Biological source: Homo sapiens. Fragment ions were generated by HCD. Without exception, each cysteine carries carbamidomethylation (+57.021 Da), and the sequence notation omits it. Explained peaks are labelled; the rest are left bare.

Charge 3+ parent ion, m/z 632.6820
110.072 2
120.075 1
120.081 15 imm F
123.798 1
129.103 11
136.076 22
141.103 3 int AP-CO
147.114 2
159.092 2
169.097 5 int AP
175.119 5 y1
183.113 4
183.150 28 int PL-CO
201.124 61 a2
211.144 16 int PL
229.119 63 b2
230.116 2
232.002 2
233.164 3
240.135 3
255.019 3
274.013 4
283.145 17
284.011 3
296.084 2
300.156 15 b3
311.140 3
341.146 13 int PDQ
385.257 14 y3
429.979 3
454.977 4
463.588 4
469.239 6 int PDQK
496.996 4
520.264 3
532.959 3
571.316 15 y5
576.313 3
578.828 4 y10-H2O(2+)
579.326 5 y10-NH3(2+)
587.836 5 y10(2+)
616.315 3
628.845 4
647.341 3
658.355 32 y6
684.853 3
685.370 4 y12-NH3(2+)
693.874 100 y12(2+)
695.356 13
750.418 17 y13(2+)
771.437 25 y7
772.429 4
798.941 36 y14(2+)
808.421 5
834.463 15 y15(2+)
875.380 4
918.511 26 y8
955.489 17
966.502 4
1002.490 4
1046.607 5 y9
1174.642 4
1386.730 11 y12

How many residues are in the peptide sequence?
Its length is 17 residues.

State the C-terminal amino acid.
Arginine (R)

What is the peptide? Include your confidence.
{"N(+0.98)LAPLPDQKFLSGEPLR": 0.99}

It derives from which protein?
Ankyrin repeat domain-containing protein 55 (ANKRD55, Q3KP44), residues 566 to 582.

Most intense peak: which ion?
At m/z 693.874: y12(2+), corresponding to the last 12 residues (PDQKFLSGEPLR), charge 2+.

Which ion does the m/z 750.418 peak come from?
m/z 750.418: y13(2+), the last 13 residues (LPDQKFLSGEPLR), charge 2+.